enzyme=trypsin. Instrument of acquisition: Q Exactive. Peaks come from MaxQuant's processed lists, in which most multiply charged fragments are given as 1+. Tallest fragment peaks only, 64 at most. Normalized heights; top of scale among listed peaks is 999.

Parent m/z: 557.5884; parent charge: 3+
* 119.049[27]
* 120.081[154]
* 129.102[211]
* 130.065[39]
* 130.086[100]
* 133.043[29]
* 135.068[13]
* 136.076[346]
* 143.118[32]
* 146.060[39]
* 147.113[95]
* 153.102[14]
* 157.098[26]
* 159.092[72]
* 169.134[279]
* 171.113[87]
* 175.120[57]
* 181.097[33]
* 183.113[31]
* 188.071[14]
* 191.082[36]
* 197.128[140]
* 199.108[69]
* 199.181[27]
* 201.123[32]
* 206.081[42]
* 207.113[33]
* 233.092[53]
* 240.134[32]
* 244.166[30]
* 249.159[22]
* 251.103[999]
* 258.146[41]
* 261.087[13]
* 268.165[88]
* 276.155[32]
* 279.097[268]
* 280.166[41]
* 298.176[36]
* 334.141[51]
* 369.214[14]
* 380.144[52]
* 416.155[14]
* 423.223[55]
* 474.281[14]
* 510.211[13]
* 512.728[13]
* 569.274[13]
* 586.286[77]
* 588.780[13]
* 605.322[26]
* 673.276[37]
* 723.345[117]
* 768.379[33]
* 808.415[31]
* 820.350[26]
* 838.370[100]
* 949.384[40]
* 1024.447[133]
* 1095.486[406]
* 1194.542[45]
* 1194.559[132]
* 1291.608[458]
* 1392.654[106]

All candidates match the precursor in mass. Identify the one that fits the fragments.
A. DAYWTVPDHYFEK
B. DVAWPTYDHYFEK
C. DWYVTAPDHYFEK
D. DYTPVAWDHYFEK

D
b and y ions with a match: 6 for A, 7 for B, 6 for C and 14 for D.

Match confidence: 99%
What each peak is: F immonium at 120.081, y1-H2O at 129.102, y1-NH3 at 130.086, Y immonium at 136.076, internal VA-CO at 143.118, y1 at 147.113, W immonium at 159.092, internal PV-CO at 169.134, internal VA at 171.113, internal TP-H2O at 181.097, internal PV at 197.128, internal TP at 199.108, a2 at 251.103, y2-H2O at 258.146, b2-H2O at 261.087, internal PVA at 268.165, y2 at 276.155, b2 at 279.097, internal TPV-H2O at 280.166, internal TPV at 298.176, internal TPVA at 369.214, b3 at 380.144, internal DHY at 416.155, y3 at 423.223, internal AWDH at 510.211, y7(2+) at 512.728, internal PVAWD at 569.274, y4 at 586.286, y9-H2O(2+) at 588.780, y5 at 723.345, y6 at 838.370, y7 at 1024.447, y8 at 1095.486, y9 at 1194.559, y10 at 1291.608, y11 at 1392.654